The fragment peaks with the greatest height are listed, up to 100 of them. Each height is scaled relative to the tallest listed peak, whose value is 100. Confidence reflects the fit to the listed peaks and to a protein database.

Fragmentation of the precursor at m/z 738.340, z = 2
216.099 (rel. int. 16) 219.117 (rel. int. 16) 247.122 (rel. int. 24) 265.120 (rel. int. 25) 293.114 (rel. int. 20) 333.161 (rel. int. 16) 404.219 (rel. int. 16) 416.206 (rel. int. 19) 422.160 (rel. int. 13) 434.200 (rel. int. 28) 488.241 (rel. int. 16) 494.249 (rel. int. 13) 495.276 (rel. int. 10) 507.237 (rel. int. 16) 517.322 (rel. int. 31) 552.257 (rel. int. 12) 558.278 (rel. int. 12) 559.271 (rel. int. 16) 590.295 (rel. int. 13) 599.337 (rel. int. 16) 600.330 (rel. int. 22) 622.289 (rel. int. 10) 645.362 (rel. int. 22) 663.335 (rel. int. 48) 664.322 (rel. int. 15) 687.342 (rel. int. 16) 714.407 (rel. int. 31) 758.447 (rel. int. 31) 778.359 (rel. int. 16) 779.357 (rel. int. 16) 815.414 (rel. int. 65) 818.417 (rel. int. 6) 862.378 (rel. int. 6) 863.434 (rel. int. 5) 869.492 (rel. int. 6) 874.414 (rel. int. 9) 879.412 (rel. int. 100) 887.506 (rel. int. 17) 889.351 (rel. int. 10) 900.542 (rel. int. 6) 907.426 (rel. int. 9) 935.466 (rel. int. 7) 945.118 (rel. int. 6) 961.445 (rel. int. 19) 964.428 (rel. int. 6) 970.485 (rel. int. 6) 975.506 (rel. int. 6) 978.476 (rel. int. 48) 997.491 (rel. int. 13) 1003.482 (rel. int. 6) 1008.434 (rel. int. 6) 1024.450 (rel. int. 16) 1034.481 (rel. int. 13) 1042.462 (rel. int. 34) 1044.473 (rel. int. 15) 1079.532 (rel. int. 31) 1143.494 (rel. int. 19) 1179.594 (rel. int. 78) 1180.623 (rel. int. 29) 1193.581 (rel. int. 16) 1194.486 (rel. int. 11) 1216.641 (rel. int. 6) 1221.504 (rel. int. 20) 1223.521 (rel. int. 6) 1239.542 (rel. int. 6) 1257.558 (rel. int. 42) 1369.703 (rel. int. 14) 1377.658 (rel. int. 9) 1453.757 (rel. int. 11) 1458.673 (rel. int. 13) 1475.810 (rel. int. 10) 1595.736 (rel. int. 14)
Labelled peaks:
| m/z | ion |
|---|---|
| 663.335 | y5 |
| 778.359 | y6 |
| 879.412 | y7 |
| 1042.462 | y8 |
| 1143.494 | y9 |
| 1257.558 | y10 |
| 219.117 | b2 |
| 333.161 | b3 |
| 434.200 | b4 |
| 862.378 | y7-NH3 |
| 978.476 | y8-CH4SO |
| 1024.450 | y8-H2O |
| 1239.542 | y10-H2O |
| 779.357 | y6 isotope |
Call: AFNTYTDLM(+15.99)NNR [99%]
PTMs: oxidation on M9; Chemical formula: C62H94N18O22S; Explained intensity: 30%; Bond coverage: 6 of 11; Precursor neutral mass: 1474.665 Da; Residues whose order the peaks leave open: A1-F2, L8-R12

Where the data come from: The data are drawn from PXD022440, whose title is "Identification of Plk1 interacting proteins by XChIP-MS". The sample comes from Xenopus laevis. Recorded for this sample: material: chromatin immunoprecipitate from sperm nuclei replicated in egg extract; extract: formaldehyde cross-linked chromatin immunoprecipitation, in-gel tryptic digest. The proteins were cleaved with trypsin. These spectra were measured on TripleTOF 4600.